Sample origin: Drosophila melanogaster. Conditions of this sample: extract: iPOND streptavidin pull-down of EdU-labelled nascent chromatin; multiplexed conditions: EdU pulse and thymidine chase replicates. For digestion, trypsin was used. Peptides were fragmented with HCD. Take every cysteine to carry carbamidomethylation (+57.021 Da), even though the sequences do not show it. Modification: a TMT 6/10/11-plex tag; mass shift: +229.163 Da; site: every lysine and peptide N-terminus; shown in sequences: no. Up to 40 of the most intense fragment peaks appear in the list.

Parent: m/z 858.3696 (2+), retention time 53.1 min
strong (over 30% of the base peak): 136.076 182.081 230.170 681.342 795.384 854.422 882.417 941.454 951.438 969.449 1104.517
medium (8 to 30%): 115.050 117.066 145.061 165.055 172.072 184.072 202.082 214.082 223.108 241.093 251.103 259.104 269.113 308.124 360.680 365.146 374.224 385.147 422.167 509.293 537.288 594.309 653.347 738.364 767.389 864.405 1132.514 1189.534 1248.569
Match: GSYGSGGSSYGSGGGSY, 99%
Mods: only the fixed ones | Intensity explained: 90% | Bonds covered: 12 of 16 | Protein match: Keratin, type II cytoskeletal 1 (KRT1, P04264) | Protein positions: 550-566 | Species: Homo sapiens | Precursor neutral mass: 1714.725 Da | Order taken from the database: G1-S2, S12-G15
What each peak is: 136.076 = Y immonium | 969.449 = b9 | 182.081 = y1 | 795.384 = b7 | 882.417 = b8 | 941.454 = a9 | 951.438 = b9-H2O | 1104.517 = a10 | 230.170 = intact tag | 681.342 = b5 | 854.422 = a8 | 269.113 = y2 | 594.309 = b4 | 308.124 = y3-H2O | 251.103 = y2-H2O | 145.061 = internal-GS | 537.288 = b3 | 259.104 = internal-GSGG | 738.364 = b6 | 202.082 = internal-GSG | 374.224 = b2 | 1189.534 = b11 | 1132.514 = b10 | 184.072 = internal-GSG-H2O | 509.293 = a3 | 864.405 = b8-H2O | 653.347 = a5 | 767.389 = a7 | 422.167 = y5-H2O | 117.066 = internal-GS-CO | 115.050 = internal-GG | 172.072 = internal-GGG | 365.146 = y4-H2O